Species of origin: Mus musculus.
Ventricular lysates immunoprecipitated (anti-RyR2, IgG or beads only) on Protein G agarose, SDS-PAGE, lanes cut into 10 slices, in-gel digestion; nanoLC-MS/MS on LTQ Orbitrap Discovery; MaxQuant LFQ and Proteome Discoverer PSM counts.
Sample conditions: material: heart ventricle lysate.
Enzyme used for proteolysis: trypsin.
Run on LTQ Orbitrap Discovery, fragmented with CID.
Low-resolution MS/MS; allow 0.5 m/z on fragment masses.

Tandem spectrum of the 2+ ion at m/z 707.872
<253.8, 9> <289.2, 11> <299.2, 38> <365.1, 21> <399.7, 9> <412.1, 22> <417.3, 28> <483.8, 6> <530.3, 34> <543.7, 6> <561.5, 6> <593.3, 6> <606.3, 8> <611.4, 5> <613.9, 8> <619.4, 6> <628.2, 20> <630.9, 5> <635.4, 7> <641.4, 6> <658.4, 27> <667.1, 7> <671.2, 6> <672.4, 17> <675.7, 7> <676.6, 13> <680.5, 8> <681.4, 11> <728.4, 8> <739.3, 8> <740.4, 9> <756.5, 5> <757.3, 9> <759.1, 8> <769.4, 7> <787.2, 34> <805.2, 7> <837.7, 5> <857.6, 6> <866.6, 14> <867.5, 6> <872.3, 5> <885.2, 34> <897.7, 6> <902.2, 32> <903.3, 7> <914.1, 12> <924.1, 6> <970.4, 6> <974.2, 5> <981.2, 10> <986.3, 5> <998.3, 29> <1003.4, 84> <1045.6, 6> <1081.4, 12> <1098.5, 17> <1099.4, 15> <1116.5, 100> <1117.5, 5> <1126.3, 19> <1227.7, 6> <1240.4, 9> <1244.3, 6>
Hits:
  [+57.0215]-LQLTDEQLQNR (85%)
  another sequence or form (15%)
PTMs: carbamidomethylation on the N-terminus | Elemental formula: C58H99N19O22 | Explained intensity: 66% | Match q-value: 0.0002 | Protein: von Willebrand factor A domain-containing protein 8 (Vwa8, Q8CC88) | Residues: 556-566 | Organism: Mus musculus | Precursor neutral mass: 1413.729 Da | Stretches of unproven order: L1-Q2
Peak annotations:
289.2  y2 +NR
417.3  y3 +Q
530.3  y4 +L
658.4  y5 +Q
787.2  y6 +E
902.2  y7 +D
1003.4  y8 +T
1116.5  y9 +L
299.2  b2 +[+57.0215]-LQ
412.1  b3 +L
628.2  b5 +TD
757.3  b6 +E
885.2  b7 +Q
998.3  b8 +L
1126.3  b9 +Q
1240.4  b10 +N
641.4  y5-NH3
769.4  y6-H2O
986.3  y8-NH3
613.9  y10-H2O^2+
739.3  b6-H2O
740.4  b6-NH3
970.4  a8
1098.5  y9-H2O or a9
903.3  y7 M+1
1117.5  y9 M+1